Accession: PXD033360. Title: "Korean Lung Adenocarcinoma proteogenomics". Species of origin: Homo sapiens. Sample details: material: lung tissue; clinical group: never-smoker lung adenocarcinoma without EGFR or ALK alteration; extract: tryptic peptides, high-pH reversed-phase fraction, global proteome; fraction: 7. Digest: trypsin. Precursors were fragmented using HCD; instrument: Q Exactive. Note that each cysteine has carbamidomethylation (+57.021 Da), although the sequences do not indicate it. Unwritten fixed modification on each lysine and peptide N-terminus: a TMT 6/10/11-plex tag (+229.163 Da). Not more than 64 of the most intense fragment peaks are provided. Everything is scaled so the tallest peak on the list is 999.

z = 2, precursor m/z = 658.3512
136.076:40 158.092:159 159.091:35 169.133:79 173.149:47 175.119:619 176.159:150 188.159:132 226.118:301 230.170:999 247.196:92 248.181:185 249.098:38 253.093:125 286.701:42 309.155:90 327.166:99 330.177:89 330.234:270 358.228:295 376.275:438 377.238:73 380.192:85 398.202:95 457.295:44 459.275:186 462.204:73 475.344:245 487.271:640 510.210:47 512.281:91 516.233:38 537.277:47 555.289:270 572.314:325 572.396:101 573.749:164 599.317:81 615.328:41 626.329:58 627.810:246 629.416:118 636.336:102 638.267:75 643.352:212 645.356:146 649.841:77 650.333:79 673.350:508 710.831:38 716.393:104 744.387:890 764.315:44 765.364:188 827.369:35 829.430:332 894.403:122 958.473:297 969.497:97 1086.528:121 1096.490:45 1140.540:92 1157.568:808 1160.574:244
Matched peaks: 175.119 [y(1)], 572.314 [y(5)], 643.352 [y(6)], 829.430 [y(7)], 958.473 [y(8)], 358.228 [b(1)], 487.271 [b(2)], 673.350 [b(3)], 744.387 [b(4)], 969.497 [b(6)], 158.092 [y(1)-NH3], 330.177 [y(3)-NH3], 555.289 [y(5)-NH3], 626.329 [y(6)-NH3], 330.234 [a(1)], 459.275 [a(2)], 645.356 [a(3)], 716.393 [a(4)], 649.841 [parent-NH3(2+)], 226.118 [PQ internal], 309.155 [PQT-H2O internal], 327.166 [PQT internal], 398.202 [APQT internal], 159.091 [W immonium], 230.170 [tag ion]
Proposed peptide: QEWAPQTAR
Estimated confidence: near certain
Molecular formula: C55[13C]4H91N16[15N]O17
Share of listed intensity explained: 60%
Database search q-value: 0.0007
From protein: Torsin-1A-interacting protein 1 (TOR1AIP1, Q5JTV8)
Measured neutral mass: 1314.688 Da
Cleavage: one end was not made by the enzyme